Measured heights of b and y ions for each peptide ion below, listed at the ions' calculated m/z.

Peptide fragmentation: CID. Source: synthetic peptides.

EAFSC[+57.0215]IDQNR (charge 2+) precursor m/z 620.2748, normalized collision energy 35
175.119 [1] (y1)
201.087 [4] (b2)
289.162 [17] (y2)
323.169 [1] (y5^2+)
348.155 [6] (b3)
403.185 [5] (y6^2+)
417.220 [41] (y3)
435.187 [4] (b4)
446.701 [26] (y7^2+)
520.235 [77] (y8^2+)
532.247 [100] (y4)
555.753 [3] (y9^2+)
595.218 [7] (b5)
645.331 [50] (y5)
708.302 [11] (b6)
805.362 [48] (y6)
823.329 [8] (b7)
892.394 [50] (y7)
951.388 [6] (b8)
1039.463 [10] (y8)
1065.431 [3] (b9)
1110.500 [1] (y9)

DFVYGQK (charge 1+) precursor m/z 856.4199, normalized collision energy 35
263.103 [13] (b2)
275.171 [4] (y2)
332.193 [30] (y3)
362.171 [26] (b3)
495.256 [89] (y4)
525.234 [10] (b4)
582.256 [11] (b5)
594.325 [34] (y5)
710.314 [12] (b6)
741.393 [100] (y6)

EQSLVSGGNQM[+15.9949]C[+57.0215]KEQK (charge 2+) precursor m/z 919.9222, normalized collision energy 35
258.108 [1] (b2)
275.171 [1] (y2)
345.140 [1] (b3)
404.214 [6] (y3)
458.225 [4] (b4)
532.309 [4] (y4)
541.242 [1] (y8^2+)
557.293 [6] (b5)
598.263 [6] (y10^2+)
641.779 [6] (y11^2+)
644.325 [18] (b6)
691.314 [10] (y12^2+)
692.340 [13] (y5)
701.346 [2] (b7)
747.856 [12] (y13^2+)
758.368 [2] (b8)
782.840 [8] (b14^2+)
791.372 [39] (y14^2+)
839.375 [12] (y6)
846.869 [16] (b15^2+)
855.401 [31] (y15^2+)
872.411 [2] (b9)
967.434 [7] (y7)
1000.469 [2] (b10)
1081.476 [6] (y8)
1138.498 [14] (y9)
1147.505 [5] (b11)
1195.519 [35] (y10)
1282.551 [100] (y11)
1307.536 [1] (b12)
1381.620 [21] (y12)
1435.630 [5] (b13)
1494.704 [1] (y13)
1564.673 [20] (b14)
1581.736 [6] (y14)
1692.732 [2] (b15)
1709.795 [2] (y15)